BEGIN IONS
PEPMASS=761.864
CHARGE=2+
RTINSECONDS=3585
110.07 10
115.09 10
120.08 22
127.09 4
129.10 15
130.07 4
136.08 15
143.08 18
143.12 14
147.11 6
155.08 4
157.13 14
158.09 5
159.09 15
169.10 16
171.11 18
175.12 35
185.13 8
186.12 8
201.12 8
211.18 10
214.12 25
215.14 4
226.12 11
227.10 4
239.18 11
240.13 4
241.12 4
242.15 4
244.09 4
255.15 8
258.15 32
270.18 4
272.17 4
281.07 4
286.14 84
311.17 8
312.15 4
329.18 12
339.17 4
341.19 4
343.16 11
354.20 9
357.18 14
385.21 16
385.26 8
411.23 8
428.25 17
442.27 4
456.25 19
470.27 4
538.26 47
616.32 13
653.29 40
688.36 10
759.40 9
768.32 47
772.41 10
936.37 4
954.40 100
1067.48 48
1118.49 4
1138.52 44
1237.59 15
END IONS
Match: DGIVALWDDSFER (0.99)
Mods: none; Explained intensity: 64%; Bond coverage: 8 of 12; Protein match: Echinoderm microtubule-associated protein-like 5 (EML5, Q05BV3); Species: Homo sapiens
What each peak is:
175.12: y1 +R
538.26: y4 +SFE
653.29: y5 +D
768.32: y6 +D
954.40: y7 +W
1067.48: y8 +L
1138.52: y9 +A
1237.59: y10 +V
286.14: b3 +DGI
385.21: b4 +V
456.25: b5 +A
158.09: y1-17
258.15: a3
428.25: a5
143.12: GI-28 internal
157.13: AL-28 internal
171.11: GI internal
185.13: AL internal
270.18: GIV internal
120.08: immonium F
159.09: immonium W

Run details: The biological material was derived from Homo sapiens. Enzyme used for proteolysis: trypsin. The fragmentation method was HCD.